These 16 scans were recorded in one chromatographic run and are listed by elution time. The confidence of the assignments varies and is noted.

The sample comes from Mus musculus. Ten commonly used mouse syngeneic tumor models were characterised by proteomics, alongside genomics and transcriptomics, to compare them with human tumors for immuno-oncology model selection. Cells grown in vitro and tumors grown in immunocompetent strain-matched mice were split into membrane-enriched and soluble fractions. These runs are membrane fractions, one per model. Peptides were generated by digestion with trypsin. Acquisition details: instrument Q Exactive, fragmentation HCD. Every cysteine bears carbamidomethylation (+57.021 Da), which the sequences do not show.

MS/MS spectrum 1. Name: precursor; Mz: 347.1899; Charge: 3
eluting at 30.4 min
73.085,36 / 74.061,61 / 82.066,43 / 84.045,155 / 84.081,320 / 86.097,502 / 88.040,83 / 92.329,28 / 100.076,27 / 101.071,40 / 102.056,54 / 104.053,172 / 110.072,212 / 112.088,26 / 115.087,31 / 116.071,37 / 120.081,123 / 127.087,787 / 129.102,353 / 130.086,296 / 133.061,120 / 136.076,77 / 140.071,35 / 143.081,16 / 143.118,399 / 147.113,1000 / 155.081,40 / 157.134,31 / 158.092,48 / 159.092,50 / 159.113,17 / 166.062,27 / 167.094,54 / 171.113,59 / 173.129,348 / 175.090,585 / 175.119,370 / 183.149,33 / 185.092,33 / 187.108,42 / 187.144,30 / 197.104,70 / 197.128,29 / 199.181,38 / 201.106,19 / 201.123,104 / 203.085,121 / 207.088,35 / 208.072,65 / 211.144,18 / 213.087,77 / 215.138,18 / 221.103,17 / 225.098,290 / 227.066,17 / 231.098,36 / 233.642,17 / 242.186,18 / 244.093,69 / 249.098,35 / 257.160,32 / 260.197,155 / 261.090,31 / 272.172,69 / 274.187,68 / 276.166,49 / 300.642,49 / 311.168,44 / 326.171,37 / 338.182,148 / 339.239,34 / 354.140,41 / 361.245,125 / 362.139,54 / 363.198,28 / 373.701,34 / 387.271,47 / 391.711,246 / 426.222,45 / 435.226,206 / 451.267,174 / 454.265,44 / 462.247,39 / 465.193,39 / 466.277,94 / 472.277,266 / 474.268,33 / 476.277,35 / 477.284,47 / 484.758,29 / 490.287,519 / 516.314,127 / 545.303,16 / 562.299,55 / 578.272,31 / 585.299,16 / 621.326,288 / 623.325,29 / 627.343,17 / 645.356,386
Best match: AVSHEEIVR
Assignment confidence: almost certain
Not ruled out: n/a
Theoretical neutral mass: 1038.5458 Da | Error: +2.0 ppm | Bond coverage: 8 of 8
Assigned peaks: 86.097: imm(L/I); 143.118: a2; 645.356: y5; 175.119: y1; 391.711: y6^2; 110.072: imm(H); 435.226: y7^2; 84.045: imm(E-H2O); 516.314: y4; 274.187: y2; 171.113: b2; 102.056: imm(E); 158.092: y1-NH3; 387.271: y3; 426.222: y7-H2O^2; 354.140: int(SHE); 257.160: y2-NH3; 484.758: y8^2; 112.088: imm(R-NH3); 627.343: y5-H2O

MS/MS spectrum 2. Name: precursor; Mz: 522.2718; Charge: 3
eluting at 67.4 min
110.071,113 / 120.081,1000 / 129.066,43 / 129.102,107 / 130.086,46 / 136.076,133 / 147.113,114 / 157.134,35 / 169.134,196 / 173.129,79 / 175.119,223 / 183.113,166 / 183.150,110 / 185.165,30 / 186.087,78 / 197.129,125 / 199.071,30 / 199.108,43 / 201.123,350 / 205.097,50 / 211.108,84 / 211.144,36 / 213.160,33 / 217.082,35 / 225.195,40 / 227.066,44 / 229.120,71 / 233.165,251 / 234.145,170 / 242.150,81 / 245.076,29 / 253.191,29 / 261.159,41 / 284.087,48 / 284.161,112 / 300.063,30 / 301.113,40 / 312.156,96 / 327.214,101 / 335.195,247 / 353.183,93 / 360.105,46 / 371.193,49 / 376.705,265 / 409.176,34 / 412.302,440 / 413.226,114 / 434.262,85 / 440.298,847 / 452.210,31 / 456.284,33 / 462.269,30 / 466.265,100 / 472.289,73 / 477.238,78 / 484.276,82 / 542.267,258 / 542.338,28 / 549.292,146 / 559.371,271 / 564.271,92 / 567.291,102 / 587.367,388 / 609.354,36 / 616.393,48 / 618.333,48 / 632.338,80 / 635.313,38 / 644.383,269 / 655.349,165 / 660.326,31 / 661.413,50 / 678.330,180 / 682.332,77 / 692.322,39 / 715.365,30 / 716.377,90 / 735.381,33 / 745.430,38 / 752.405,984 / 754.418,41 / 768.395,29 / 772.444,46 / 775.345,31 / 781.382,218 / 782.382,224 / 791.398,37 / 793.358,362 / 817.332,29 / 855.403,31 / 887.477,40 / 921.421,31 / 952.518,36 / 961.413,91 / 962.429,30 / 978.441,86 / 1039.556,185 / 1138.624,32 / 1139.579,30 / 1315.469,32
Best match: RIGIFGQDEDVTSK
Assignment confidence: almost certain
Not ruled out: n/a
Theoretical neutral mass: 1563.7893 Da | Error: +2.7 ppm | Bond coverage: 11 of 13
Assigned peaks: 120.081: imm(F); 440.298: b4; 412.302: a4; 587.367: b5; 793.358: y7; 559.371: a5; 644.383: b6; 335.195: y3; 678.330: y6; 234.145: y2; 549.292: y5; 147.113: y1; 129.102: y1-H2O; 327.214: b3; 961.413: y9-NH3; 978.441: y9; 434.262: y4; 616.393: a6; 360.105: int(DED); 130.086: y1-NH3; 772.444: b7; 887.477: b8; 301.113: int(GQD); 921.421: y8; 452.210: y8-H2O^2; 660.326: y6-H2O; 775.345: y7-H2O
Likely also present: EVTPVSSIPIETHR, charge 3, m/z 522.29; its peaks: 175.119: y1; 229.120: b2; 413.226: y3; 542.267: y4; 655.349: y5; 752.405: y6; 952.518: y8; 1039.556: y9; 1138.624: y10

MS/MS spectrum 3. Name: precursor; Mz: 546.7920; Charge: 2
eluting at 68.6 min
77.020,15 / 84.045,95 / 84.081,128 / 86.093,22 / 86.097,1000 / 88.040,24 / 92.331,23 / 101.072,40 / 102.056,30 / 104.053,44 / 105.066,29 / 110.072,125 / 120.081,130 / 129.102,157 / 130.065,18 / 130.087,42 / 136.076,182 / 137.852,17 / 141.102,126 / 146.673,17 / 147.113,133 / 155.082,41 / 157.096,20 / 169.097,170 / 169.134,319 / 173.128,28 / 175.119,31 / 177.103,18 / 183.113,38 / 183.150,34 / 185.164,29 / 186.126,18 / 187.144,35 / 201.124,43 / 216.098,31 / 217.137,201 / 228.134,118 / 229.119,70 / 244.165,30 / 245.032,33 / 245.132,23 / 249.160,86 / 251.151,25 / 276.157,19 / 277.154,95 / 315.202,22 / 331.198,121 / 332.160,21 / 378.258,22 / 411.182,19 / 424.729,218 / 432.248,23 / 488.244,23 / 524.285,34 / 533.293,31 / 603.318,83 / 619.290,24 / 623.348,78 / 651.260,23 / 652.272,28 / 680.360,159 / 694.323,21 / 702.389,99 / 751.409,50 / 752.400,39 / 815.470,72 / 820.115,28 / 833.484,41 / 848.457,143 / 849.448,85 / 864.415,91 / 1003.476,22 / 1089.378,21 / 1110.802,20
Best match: LMPAFTTPSK
Assignment confidence: almost certain
Not ruled out: n/a
Theoretical neutral mass: 1091.5685 Da | Error: +0.9 ppm | Bond coverage: 7 of 9
Assigned peaks: 86.097: imm(L/I); 424.729: y8^2; 217.137: a2; 169.097: int(PA); 680.360: y6; 129.102: y1-H2O; 848.457: y8; 147.113: y1; 120.081: imm(F); 84.081: imm(K-NH3); 141.102: int(PA-CO); 331.198: y3; 751.409: y7; 104.053: imm(M); 130.087: y1-NH3; 533.293: y5; 245.132: b2; 432.248: y4

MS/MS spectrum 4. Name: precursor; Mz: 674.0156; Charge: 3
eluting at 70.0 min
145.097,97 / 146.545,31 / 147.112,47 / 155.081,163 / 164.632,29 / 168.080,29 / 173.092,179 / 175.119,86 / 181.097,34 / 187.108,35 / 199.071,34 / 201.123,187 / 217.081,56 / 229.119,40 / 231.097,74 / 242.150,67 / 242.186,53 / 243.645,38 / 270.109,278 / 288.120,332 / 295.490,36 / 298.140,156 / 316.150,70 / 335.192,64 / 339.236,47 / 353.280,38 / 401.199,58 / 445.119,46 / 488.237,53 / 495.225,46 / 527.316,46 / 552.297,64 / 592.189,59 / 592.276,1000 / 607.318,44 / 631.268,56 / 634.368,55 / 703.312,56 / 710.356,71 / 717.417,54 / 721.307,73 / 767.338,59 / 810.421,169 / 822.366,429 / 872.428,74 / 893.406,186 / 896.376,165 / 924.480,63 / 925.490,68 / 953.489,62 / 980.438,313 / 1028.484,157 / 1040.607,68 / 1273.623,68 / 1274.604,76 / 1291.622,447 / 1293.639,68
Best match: ATDLSLKPTLSATEPCSTK
Assignment confidence: almost certain
Not ruled out: n/a
Theoretical neutral mass: 2019.0194 Da | Error: +2.7 ppm | Bond coverage: 14 of 18
Assigned peaks: 592.276: y5; 1291.622: y12; 822.366: y7; 288.120: b3; 980.438: y9; 270.109: b3-H2O; 201.123: int(LS); 893.406: y8; 173.092: b2; 810.421: y15^2; 155.081: b2-H2O; 298.140: int(DLS-H2O); 145.097: a2; 1274.604: y12-NH3; 231.097: int(TE); 721.307: y6; 710.356: y13^2; 316.150: int(DLS); 1040.607: b10; 1273.623: y12-H2O; 335.192: y3; 924.480: y17^2; 401.199: b4; 217.081: int(TD); 703.312: y6-H2O; 488.237: b5; 242.186: int(LK); 147.112: y1; 495.225: y4; 229.119: int(DL); 199.071: int(TD-H2O)

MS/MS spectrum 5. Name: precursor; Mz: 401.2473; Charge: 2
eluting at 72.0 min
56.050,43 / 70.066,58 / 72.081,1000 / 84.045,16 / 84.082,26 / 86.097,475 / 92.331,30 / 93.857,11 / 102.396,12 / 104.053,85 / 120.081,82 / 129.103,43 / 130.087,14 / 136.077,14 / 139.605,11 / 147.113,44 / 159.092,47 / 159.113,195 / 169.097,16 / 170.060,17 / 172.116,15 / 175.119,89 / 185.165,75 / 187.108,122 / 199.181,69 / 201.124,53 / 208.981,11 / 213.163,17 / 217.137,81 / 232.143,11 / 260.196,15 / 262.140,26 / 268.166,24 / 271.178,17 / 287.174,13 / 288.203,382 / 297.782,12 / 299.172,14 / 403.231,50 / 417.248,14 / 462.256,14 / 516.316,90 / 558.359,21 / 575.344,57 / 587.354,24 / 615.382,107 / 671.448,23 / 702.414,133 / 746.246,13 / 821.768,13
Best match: VSVLDLR
Assignment confidence: almost certain
Not ruled out: n/a
Theoretical neutral mass: 800.4756 Da | Error: +5.5 ppm | Bond coverage: 6 of 6
Assigned peaks: 72.081: imm(V); 86.097: imm(L/I); 288.203: y2; 159.113: a2; 702.414: y6; 187.108: b2; 615.382: y5; 516.316: y4; 175.119: y1; 403.231: y3; 268.166: b3-H2O; 271.178: y2-NH3; 169.097: b2-H2O

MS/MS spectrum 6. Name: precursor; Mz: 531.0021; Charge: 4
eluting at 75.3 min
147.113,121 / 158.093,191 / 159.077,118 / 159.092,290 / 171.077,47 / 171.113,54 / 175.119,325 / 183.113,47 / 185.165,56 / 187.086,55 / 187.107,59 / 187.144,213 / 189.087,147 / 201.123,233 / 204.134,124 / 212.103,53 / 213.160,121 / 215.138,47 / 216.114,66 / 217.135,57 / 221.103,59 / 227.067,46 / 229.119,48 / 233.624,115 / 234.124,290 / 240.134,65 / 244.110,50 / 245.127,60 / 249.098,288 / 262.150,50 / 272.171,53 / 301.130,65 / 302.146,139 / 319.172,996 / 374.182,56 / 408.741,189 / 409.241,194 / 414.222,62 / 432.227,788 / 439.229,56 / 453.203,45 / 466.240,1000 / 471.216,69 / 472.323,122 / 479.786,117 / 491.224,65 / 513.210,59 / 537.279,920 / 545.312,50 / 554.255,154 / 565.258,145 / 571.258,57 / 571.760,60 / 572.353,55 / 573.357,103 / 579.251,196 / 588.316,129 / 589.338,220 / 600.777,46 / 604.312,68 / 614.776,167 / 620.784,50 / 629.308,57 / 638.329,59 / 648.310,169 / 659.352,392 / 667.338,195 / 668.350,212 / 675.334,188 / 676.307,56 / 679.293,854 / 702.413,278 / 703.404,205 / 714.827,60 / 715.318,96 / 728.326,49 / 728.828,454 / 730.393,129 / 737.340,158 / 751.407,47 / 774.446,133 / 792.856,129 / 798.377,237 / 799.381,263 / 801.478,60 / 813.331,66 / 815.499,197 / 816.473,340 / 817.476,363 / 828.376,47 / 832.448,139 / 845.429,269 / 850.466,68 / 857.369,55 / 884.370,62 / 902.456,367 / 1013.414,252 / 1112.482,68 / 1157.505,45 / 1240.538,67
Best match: SEKPNWDYHAEVQAFGSR
Assignment confidence: almost certain
Not ruled out: n/a
Theoretical neutral mass: 2119.9712 Da | Error: +3.8 ppm | Bond coverage: 10 of 17
Assigned peaks: 466.240: y4; 319.172: y3; 537.279: y5; 679.293: b11^2; 728.828: b12^2; 175.119: y1; 159.092: imm(W); 579.251: b9^2; 158.093: y1-NH3; 648.310: y6-NH3; 614.776: b10^2; 189.087: a2; 302.146: y3-NH3; 792.856: b13^2; 233.624: y4^2; 813.331: int(PNWDYH); 245.127: y2-NH3; 513.210: int(PNWD); 857.369: b7; 262.150: y2; 828.376: b14^2; 453.203: b11^3; 1157.505: b9

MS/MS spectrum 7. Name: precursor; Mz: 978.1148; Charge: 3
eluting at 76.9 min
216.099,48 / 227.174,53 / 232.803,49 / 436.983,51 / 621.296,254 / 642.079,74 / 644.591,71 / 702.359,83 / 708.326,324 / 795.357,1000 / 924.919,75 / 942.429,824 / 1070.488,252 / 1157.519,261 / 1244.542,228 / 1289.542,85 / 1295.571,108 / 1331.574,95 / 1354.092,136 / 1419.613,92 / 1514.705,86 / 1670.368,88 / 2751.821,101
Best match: LLEGEDAHLSSSQFSSSSQFSSGSQSSR
Assignment confidence: highly likely
Not ruled out: n/a
Theoretical neutral mass: 2931.3119 Da | Error: +3.7 ppm | Bond coverage: 10 of 27
Assigned peaks: 795.357: y8; 942.429: y9; 708.326: y7; 1157.519: y11; 621.296: y6; 1070.488: y10; 1244.542: y12; 1331.574: y13; 1514.705: b14; 227.174: b2; 216.099: int(SQ)

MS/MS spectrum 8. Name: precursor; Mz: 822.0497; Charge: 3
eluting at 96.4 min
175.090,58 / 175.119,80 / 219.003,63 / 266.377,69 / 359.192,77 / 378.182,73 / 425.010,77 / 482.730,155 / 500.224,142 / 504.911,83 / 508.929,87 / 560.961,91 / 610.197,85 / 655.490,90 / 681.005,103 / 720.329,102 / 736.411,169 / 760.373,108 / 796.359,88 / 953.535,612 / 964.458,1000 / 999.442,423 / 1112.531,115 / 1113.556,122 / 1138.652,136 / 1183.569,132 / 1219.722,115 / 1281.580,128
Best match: MAFAQHQANIAGMEPFDNLCAK
Assignment confidence: highly likely
Not ruled out: n/a
Theoretical neutral mass: 2463.1134 Da | Error: +5.6 ppm | Bond coverage: 6 of 21
Assigned peaks: 964.458: y8; 999.442: b9; 482.730: y8^2; 500.224: b9^2; 1183.569: b11; 1281.580: y11; 1112.531: b10; 720.329: y6; 796.359: b7-H2O; 378.182: y3; 175.090: a2

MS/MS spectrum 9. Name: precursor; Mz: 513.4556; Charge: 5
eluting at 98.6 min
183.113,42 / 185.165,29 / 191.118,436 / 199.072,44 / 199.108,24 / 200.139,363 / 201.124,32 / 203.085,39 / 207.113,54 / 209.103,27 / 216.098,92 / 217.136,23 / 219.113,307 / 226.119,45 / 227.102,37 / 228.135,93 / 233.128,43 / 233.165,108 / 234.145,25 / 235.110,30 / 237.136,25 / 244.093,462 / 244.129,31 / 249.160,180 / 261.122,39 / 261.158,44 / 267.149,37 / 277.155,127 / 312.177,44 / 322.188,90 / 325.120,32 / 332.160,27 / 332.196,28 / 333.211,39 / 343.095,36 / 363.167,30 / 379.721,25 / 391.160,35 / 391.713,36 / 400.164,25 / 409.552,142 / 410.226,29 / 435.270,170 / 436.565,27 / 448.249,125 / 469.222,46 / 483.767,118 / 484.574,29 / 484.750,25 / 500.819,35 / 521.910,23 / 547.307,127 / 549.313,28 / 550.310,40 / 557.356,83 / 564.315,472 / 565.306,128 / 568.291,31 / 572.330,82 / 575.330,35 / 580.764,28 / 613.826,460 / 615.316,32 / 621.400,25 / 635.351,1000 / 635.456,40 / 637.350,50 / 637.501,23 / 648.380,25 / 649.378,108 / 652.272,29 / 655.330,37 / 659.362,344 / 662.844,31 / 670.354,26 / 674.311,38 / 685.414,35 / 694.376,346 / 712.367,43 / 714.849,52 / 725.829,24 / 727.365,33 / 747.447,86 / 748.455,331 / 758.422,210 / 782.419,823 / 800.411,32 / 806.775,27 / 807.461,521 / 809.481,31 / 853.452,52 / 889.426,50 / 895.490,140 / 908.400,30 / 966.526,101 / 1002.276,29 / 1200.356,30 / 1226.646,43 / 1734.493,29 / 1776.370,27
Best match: NLMALDKDSFSDPYAHVSFLHR
Assignment confidence: almost certain
Not ruled out: n/a
Theoretical neutral mass: 2562.2325 Da | Error: +3.5 ppm | Bond coverage: 10 of 21
Assigned peaks: 613.826: y10^2; 200.139: a2; 659.362: y5; 409.552: y10^3; 895.490: y7; 448.249: y7^2; 483.767: y8^2; 966.526: y8; 228.135: b2; 572.330: y4; 714.849: y12^2; 889.426: y15^2; 469.222: int(PYAH); 312.177: y2; 1226.646: y10; 568.291: int(PYAHV); 332.160: int(PYA); 379.721: y6^2

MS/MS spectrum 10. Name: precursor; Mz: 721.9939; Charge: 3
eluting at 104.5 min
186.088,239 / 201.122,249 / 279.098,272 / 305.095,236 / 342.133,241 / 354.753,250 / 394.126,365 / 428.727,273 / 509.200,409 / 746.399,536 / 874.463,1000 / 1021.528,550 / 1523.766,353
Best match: YDDIEETNYFQQASELAK
Assignment confidence: highly likely
Not ruled out: n/a
Theoretical neutral mass: 2162.9644 Da | Error: -2.1 ppm | Bond coverage: 5 of 17
Assigned peaks: 874.463: y8; 1021.528: y9; 746.399: y7; 394.126: b3; 428.727: y8-H2O^2; 279.098: b2; 201.122: y2-NH3

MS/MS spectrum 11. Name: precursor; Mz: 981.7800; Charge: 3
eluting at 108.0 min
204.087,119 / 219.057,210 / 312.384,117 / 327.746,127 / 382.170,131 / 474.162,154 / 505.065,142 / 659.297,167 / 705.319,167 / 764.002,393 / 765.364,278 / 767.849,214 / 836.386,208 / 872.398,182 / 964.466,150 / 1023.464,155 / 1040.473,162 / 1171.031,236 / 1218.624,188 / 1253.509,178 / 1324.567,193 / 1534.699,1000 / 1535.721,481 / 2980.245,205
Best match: QTCTLFFSWHTPLACEQATECTVR
Assignment confidence: highly likely
Not ruled out: n/a
Theoretical neutral mass: 2942.3150 Da | Error: +1.1 ppm | Bond coverage: 7 of 23
Assigned peaks: 1534.699: y13; 765.364: y6; 767.849: y13^2; 836.386: y7; 1324.567: y11; 1253.509: y10; 705.319: b11^2; 1023.464: y17^2; 474.162: b4-NH3; 964.466: y8

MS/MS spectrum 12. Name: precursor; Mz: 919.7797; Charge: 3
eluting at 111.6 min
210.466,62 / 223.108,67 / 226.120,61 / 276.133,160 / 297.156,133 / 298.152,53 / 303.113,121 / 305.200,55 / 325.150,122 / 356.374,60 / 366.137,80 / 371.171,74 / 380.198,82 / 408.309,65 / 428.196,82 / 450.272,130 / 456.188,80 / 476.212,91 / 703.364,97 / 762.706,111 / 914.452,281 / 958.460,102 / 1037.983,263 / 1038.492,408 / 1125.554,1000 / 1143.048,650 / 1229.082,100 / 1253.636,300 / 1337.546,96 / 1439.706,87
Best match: GLMGNPICSPQYWKPSTFGGEVGFK
Assignment confidence: highly likely
Not ruled out: n/a
Theoretical neutral mass: 2756.3091 Da | Error: +3.0 ppm | Bond coverage: 7 of 24
Assigned peaks: 1125.554: y11; 1143.048: y20^2; 1038.492: y18^2 13C; 1253.636: y12; 914.452: y16^2; 1037.983: y18^2; 450.272: y4; 303.113: int(MGN); 476.212: int(SPQY); 1439.706: y13; 456.188: b5-NH3; 371.171: int(PIC); 226.120: int(PQ)

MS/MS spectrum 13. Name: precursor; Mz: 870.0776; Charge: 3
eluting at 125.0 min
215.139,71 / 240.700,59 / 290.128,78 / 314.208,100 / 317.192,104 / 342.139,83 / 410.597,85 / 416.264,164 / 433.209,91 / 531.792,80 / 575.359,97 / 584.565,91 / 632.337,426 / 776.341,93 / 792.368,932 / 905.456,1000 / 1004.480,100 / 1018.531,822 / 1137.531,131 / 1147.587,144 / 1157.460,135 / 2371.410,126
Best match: TTTFFQFCNADSGILLCTDVAAR
Assignment confidence: highly likely
Not ruled out: n/a
Theoretical neutral mass: 2607.2098 Da | Error: +0.5 ppm | Bond coverage: 6 of 22
Assigned peaks: 905.456: y8; 792.368: y7; 1018.531: y9; 632.337: y6; 416.264: y4; 317.192: y3; 433.209: b4-H2O

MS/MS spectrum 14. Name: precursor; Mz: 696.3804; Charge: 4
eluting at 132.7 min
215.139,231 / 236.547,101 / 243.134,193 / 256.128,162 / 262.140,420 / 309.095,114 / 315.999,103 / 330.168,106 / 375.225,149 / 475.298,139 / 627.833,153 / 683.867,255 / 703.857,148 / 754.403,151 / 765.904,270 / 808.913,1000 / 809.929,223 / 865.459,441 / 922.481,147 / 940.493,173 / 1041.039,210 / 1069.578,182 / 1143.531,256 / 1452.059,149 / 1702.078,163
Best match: ELLESISPALLSYLQGHTQEVVLDK
Assignment confidence: highly likely
Not ruled out: n/a
Theoretical neutral mass: 2781.4800 Da | Error: +4.5 ppm | Bond coverage: 8 of 24
Assigned peaks: 808.913: y14^2; 865.459: y15^2; 262.140: y2; 683.867: y12^2; 215.139: a2; 1041.039: b19^2; 243.134: b2; 940.493: b9; 256.128: int(SPA); 754.403: b7-H2O; 375.225: y3; 922.481: b9-H2O; 330.168: int(LES)

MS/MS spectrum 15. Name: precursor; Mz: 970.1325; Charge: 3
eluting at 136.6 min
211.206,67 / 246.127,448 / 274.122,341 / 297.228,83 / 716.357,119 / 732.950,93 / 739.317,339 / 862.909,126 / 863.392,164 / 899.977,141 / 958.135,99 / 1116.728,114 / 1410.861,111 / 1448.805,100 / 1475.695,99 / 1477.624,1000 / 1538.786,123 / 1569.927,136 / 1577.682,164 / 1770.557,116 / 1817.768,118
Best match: CLVGEFVSDVLLVPDNCQFFHQER
Assignment confidence: about even
Not ruled out: n/a
Assigned peaks: 1477.624: y11; 246.127: a2; 274.122: b2; 739.317: y11^2; 716.357: y5

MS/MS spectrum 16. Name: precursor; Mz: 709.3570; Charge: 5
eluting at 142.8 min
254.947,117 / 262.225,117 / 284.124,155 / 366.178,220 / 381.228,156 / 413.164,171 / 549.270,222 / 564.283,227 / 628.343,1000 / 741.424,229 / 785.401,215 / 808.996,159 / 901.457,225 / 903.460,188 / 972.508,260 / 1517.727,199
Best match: DHLPTPGEEPLILMCGPPPMIQFACLPNLER
Assignment confidence: about even
Not ruled out: n/a
Assigned peaks: 628.343: y5; 972.508: y8; 741.424: y6; 564.283: b5; 901.457: y7; 366.178: b3; 284.124: int(PGE)